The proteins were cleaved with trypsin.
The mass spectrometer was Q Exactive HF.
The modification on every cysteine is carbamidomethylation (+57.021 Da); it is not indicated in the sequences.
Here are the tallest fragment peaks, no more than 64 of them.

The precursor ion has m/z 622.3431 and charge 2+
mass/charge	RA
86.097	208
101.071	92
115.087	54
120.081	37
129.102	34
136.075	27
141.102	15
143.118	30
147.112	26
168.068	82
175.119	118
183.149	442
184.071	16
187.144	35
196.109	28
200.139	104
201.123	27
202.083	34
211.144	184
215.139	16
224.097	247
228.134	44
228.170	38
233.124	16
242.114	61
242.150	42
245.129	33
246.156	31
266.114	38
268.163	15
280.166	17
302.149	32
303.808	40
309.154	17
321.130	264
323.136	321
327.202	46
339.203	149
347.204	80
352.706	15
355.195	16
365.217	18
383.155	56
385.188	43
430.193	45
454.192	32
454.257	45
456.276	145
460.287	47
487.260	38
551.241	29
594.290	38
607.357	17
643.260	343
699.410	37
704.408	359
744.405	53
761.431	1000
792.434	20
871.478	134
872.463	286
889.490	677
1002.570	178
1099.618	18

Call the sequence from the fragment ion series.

Precursor neutral mass is 1242.672 Da (m/z 622.3431, charge state 2+).

y ions in order from the C-terminus, measured from water plus a proton (19.018):
y1 175.119: +156.101 = R
y2 246.156: +71.037 = A
y3 347.204: +101.048 = T
y4 460.287: +113.083 = L/I
y5 607.357: +147.070 = F
y6 704.408: +97.051 = P
y7 761.431: +57.023 = G
y8 889.490: +128.059 = Q
y9 1002.570: +113.080 = L/I
y10 1099.618: +97.048 = P
Spacing between the final y ion and MH+: 144.06 = a gap (could be G + S, in either order)

From a start of one proton (1.007), the b ions read from the N-terminal end:
b? 242.114: +241.107 = a stretch of undetermined residues
b? 355.195: +113.081 = L/I

Result: [gap 144.06]PLQGPFLTAR, incomplete where a mass is shown. L = Leu or Ile.

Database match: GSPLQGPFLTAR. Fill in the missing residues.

144.06 Da is GS, whose residues add up to 144.053.
Calculated mass 1242.672 Da; observed 1242.672 Da.

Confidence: 99%
Peak labels:
| m/z | ion |
|---|---|
| 175.119 | y1 |
| 246.156 | y2 |
| 347.204 | y3 |
| 460.287 | y4 |
| 607.357 | y5 |
| 704.408 | y6 |
| 352.706 | y6^2 |
| 761.431 | y7 |
| 889.490 | y8 |
| 1002.570 | y9 |
| 1099.618 | y10 |
| 242.114 | b3 |
| 355.195 | b4 |
| 744.405 | y7-NH3 |
| 871.478 | y8-H2O |
| 872.463 | y8-NH3 |
| 327.202 | a4 |
| 183.149 | PL-CO internal |
| 187.144 | LT-CO internal |
| 211.144 | PL internal |
| 215.139 | LT internal |
| 242.150 | LQ internal |
| 245.129 | PF internal |
| 302.149 | GPF internal |
| 339.203 | PLQ internal |
| 86.097 | immonium L/I |
| 101.071 | immonium Q |
| 120.081 | immonium F |